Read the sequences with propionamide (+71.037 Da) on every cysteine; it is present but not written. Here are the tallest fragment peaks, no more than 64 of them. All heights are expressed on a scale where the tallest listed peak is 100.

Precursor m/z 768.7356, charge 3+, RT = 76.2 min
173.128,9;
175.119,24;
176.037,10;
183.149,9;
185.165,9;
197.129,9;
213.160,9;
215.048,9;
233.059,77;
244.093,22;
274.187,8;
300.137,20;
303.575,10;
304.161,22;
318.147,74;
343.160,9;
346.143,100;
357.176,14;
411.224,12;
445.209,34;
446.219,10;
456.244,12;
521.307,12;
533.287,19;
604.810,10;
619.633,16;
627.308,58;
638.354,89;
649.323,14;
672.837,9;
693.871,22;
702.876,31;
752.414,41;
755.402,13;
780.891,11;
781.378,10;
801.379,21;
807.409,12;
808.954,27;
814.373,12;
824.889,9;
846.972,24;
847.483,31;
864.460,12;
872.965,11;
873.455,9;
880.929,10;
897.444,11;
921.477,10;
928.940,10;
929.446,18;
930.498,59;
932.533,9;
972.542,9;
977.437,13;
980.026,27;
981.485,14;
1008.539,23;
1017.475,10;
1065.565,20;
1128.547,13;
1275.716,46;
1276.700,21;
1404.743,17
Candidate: [Formyl]-M[Oxidation]GLVDQLVEPLGPGVKPPEER
Reliability: 0.90
Calculated monoisotopic mass: 2303.1831 Da
Precursor mass error: +0.8 ppm
Backbone bonds with an ion: 15 of 20
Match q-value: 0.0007
Neutral mass: 2303.185 Da
Fragment assignments:
173.128,9 <?>;
175.119,24 <y1>;
176.037,10 <b1>;
183.149,9 <?>;
185.165,9 <internal-LV-CO>;
197.129,9 <?>;
213.160,9 <internal-LV>;
215.048,9 <b2-H2O>;
233.059,77 <b2>;
244.093,22 <internal-DQ>;
274.187,8 <?>;
300.137,20 <?>;
303.575,10 <?>;
304.161,22 <y2>;
318.147,74 <a3>;
343.160,9 <internal-VDQ>;
346.143,100 <b3>;
357.176,14 <internal-DQL>;
411.224,12 <?>;
445.209,34 <b4>;
446.219,10 <?>;
456.244,12 <y8++>;
521.307,12 <internal-PLGPGV>;
533.287,19 <y10++>;
604.810,10 <?>;
619.633,16 <?>;
627.308,58 <y5>;
638.354,89 <y12++>;
649.323,14 <?>;
672.837,9 <?>;
693.871,22 <y13-H2O++>;
702.876,31 <y13++>;
752.414,41 <y14++>;
755.402,13 <y6>;
780.891,11 <?>;
781.378,10 <?>;
801.379,21 <b7>;
807.409,12 <?>;
808.954,27 <y15++>;
814.373,12 <?>;
824.889,9 <?>;
846.972,24 <?>;
847.483,31 <?>;
864.460,12 <y16-NH3++>;
872.965,11 <?>;
873.455,9 <?>;
880.929,10 <?>;
897.444,11 <?>;
921.477,10 <?>;
928.940,10 <?>;
929.446,18 <?>;
930.498,59 <y17++>;
932.533,9 <?>;
972.542,9 <?>;
977.437,13 <?>;
980.026,27 <y18++>;
981.485,14 <?>;
1008.539,23 <y9>;
1017.475,10 <?>;
1065.565,20 <y10>;
1128.547,13 <?>;
1275.716,46 <y12>;
1276.700,21 <?>;
1404.743,17 <y13>

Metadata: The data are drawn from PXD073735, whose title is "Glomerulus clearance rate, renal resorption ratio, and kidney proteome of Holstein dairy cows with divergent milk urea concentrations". The sample analysed here came from Bos taurus. Sample conditions: strain: German Holstein; material: kidney cortex and medulla; medium: total mixed ration, 15% crude protein. The sample was digested using trypsin. Spectrometer: Q Exactive HF.